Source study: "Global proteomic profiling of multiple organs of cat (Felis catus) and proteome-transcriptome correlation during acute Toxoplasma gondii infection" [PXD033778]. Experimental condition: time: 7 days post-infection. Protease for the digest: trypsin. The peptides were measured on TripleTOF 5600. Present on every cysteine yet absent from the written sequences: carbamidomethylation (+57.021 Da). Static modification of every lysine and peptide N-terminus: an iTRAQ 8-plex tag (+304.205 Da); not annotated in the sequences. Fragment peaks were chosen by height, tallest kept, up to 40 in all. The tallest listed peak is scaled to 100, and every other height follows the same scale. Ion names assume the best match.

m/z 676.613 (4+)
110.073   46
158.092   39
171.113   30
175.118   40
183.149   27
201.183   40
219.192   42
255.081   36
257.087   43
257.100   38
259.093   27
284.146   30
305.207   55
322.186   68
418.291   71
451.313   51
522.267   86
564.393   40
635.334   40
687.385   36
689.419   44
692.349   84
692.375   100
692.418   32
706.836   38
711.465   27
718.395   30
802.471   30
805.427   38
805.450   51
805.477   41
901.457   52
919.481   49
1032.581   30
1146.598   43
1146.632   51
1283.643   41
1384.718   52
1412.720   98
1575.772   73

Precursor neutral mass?
2702.423 Da, from (m/z − 1.00728) × 4.

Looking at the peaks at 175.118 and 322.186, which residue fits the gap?
The gap amounts to 147.068; the matching residue is phenylalanine (F) at residue mass 147.068.

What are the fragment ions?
{"y1": 175.118, "y2": 322.186, "y4": 522.267, "y6": 692.375, "y7": 805.450, "b1": 418.291, "b4": 718.395, "b6": 919.481, "b7": 1032.581, "b8": 1146.598, "b9": 1283.643, "b10": 1412.720, "b11": 1575.772, "y1-NH3": 158.092, "b6-H2O": 901.457, "int. LG": 171.113, "imm. H": 110.073}

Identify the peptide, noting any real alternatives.
  IANDNSLNHEYLPILGLAEFR [99%]